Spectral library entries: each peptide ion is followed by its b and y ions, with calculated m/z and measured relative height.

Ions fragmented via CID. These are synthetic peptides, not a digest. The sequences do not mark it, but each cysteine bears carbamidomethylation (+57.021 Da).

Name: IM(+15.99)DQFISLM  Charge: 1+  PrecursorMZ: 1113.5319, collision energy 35
376.154, 9 (b3+)
463.258, 1 (y4+)
504.212, 4 (b4+)
610.327, 1 (y5+)
651.281, 18 (b5+)
738.385, 6 (y6+)
764.365, 29 (b6+)
851.397, 49 (b7+)
853.412, 9 (y7+)
964.481, 100 (b8+)

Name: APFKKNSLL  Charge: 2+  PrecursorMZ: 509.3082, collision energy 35
169.097, 6 (b2+)
222.634, 1 (b4++)
245.186, 12 (y2+)
316.166, 9 (b3+)
332.218, 1 (y3+)
343.703, 3 (b6++)
351.729, 4 (y6++)
387.219, 6 (b7++)
425.263, 37 (y7++)
443.761, 93 (b8++)
444.261, 93 (b4+)
446.261, 2 (y4+)
473.790, 100 (y8++)
572.355, 6 (b5+)
574.356, 17 (y5+)
686.398, 5 (b6+)
702.451, 21 (y6+)
773.430, 10 (b7+)
849.519, 23 (y7+)
886.515, 8 (b8+)
946.572, 2 (y8+)

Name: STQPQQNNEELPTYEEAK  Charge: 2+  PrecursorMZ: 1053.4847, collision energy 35
317.146, 1 (b3+)
347.193, 1 (y3+)
414.198, 1 (b4+)
476.235, 3 (y4+)
540.266, 1 (y9++)
542.257, 1 (b5+)
639.298, 2 (y5+)
670.315, 1 (b6+)
740.346, 1 (y6+)
782.860, 1 (y13++)
784.358, 1 (b7+)
837.399, 50 (y7+)
846.889, 1 (y14++)
895.416, 100 (y15++)
898.401, 1 (b8+)
950.483, 17 (y8+)
959.445, 8 (y16++)
1027.444, 3 (b9+)
1079.526, 4 (y9+)
1156.487, 3 (b10+)
1208.568, 4 (y10+)
1269.571, 12 (b11+)
1322.611, 4 (y11+)
1366.623, 1 (b12+)
1436.654, 6 (y12+)
1467.671, 1 (b13+)
1564.713, 2 (y13+)
1630.734, 2 (b14+)
1692.771, 1 (y14+)
1759.777, 1 (b15+)
1789.824, 3 (y15+)
1888.820, 1 (b16+)
1917.882, 1 (y16+)
1959.857, 1 (b17+)

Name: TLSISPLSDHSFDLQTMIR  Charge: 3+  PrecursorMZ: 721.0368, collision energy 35
215.139, 2 (b2+)
260.649, 1 (y4++)
288.203, 1 (y2+)
302.171, 1 (b3+)
324.679, 1 (y5++)
381.221, 1 (y6++)
415.255, 1 (b4+)
419.243, 1 (y3+)
438.734, 1 (y7++)
502.287, 1 (b5+)
512.268, 1 (y8++)
520.291, 1 (y4+)
526.275, 1 (b10++)
569.791, 1 (b11++)
599.340, 1 (b6+)
624.314, 1 (y10++)
643.325, 1 (b12++)
648.350, 1 (y5+)
681.827, 1 (y11++)
725.343, 1 (y12++)
757.380, 1 (b14++)
761.434, 1 (y6+)
781.885, 7 (y13++)
799.456, 1 (b8+)
821.410, 1 (b15++)
830.412, 13 (y14++)
871.933, 1 (b16++)
873.928, 27 (y15++)
876.461, 1 (y7+)
914.483, 1 (b9+)
930.470, 11 (y16++)
973.986, 100 (y17++)
993.996, 1 (b18++)
1023.529, 1 (y8+)
1030.528, 1 (y18++)
1051.542, 1 (b10+)
1110.561, 1 (y9+)
1138.574, 1 (b11+)
1247.620, 1 (y10+)
1285.642, 1 (b12+)
1362.647, 1 (y11+)
1400.669, 1 (b13+)
1449.679, 1 (y12+)
1562.763, 1 (y13+)
1641.812, 1 (b15+)
1659.816, 1 (y14+)

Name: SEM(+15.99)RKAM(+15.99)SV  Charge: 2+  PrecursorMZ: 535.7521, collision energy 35
205.118, 4 (y2+)
217.082, 7 (b2+)
276.147, 1 (y5++)
324.660, 1 (b5++)
352.154, 7 (y3+)
360.179, 4 (b6++)
364.117, 8 (b3+)
423.191, 5 (y4+)
427.715, 100 (y7++)
433.697, 25 (b7++)
477.213, 28 (b8++)
492.236, 5 (y8++)
520.218, 5 (b4+)
551.286, 4 (y5+)
648.313, 16 (b5+)
707.387, 4 (y6+)
719.350, 17 (b6+)
854.422, 4 (y7+)
866.386, 3 (b7+)
953.418, 1 (b8+)